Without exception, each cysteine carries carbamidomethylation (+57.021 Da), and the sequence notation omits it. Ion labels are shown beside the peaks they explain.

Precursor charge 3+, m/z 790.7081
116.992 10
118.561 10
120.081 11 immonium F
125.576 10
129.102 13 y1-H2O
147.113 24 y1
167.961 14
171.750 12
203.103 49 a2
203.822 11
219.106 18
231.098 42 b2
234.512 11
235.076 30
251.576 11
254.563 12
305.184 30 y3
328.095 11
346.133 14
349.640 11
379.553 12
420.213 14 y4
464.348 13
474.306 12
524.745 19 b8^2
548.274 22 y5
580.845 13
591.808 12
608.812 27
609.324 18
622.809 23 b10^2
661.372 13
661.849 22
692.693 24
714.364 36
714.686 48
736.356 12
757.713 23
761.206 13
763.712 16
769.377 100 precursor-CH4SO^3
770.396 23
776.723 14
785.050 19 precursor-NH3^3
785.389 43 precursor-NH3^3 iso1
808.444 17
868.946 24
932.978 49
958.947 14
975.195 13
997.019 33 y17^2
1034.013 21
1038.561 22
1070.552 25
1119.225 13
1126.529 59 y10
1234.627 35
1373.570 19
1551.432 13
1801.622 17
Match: TEM[+15.9949]KQEREPVGTCFLQDGTK (high)
Modifications: oxidation on M3; Monoisotopic mass: 2369.0991 Da; Mass error: +1.4 ppm; Explained intensity: 38%; Bond coverage: 8 of 19; From protein: Integrin alpha-V (ITGAV, P06756); Taxon: Homo sapiens; Measured neutral mass: 2369.102 Da

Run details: This sample is of Homo sapiens origin. Proteins were cut into peptides with trypsin. The experiment used HCD for fragmentation.